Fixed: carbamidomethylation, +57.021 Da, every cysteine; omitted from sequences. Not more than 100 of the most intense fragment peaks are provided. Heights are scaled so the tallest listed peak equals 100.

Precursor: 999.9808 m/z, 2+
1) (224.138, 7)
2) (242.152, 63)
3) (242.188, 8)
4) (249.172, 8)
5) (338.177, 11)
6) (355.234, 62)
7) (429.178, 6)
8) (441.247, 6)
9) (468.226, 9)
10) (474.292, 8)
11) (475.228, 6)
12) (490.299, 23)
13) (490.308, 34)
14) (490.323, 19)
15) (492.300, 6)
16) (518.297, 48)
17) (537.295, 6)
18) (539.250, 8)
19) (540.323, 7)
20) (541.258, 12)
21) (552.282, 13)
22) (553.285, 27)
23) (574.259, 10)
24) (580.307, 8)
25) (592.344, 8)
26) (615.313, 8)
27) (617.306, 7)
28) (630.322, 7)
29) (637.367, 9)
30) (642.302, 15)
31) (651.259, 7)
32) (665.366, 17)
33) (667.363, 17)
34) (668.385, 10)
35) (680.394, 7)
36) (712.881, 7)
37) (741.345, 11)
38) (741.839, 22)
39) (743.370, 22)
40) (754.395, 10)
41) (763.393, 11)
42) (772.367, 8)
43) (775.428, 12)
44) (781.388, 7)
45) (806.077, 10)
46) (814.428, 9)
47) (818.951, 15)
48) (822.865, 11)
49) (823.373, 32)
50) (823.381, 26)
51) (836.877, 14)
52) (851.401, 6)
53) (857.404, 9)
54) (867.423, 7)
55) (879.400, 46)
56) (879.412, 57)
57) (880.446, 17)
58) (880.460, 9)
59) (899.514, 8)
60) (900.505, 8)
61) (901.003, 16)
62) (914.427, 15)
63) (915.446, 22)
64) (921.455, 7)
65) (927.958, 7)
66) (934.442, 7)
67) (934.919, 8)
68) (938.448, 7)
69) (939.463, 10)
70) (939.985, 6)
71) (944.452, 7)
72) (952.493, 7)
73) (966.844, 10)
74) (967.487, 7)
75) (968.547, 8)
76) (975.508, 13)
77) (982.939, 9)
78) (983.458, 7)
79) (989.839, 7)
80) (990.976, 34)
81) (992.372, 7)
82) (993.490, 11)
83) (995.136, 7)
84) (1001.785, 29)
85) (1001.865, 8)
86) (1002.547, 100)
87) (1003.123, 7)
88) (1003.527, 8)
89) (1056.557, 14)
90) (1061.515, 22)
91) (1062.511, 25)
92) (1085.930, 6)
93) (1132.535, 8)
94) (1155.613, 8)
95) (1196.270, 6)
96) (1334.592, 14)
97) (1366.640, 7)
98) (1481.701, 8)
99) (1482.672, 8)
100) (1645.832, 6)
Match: IQIYFN(+0.98)SAFGNYIEYR - 0.95
Backbone bonds with an ion: 11 of 15
Precursor neutral mass: 1997.947 Da
Explained peaks:
b2-H2O: 224.138
b2: 242.152
y2: 338.177
b3: 355.234
a4: 490.299
b4: 518.297
internal IYFN(+0.98): 539.250
internal QIYF: 552.282
y4: 580.307
a5: 637.367
b5: 665.366
y12²⁺: 741.345
y5: 743.370
y13²⁺: 822.865
y6: 857.404
b7: 867.423
y14²⁺: 879.412
y7: 914.427
y15-H2O²⁺: 934.442
y15-NH3²⁺: 934.919
b8: 938.448
precursor-H2O²⁺: 990.976
y8: 1061.515
y8 M+1: 1062.511
y9: 1132.535
y11: 1334.592

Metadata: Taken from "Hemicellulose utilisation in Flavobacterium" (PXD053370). organism=Flavobacterium sp. F52. The sample: strain: DSM2064 (UW101); material: whole cells; medium: minimal A medium with glucose. Digestion: trypsin. The mass spectrometer used for acquisition was Orbitrap Fusion.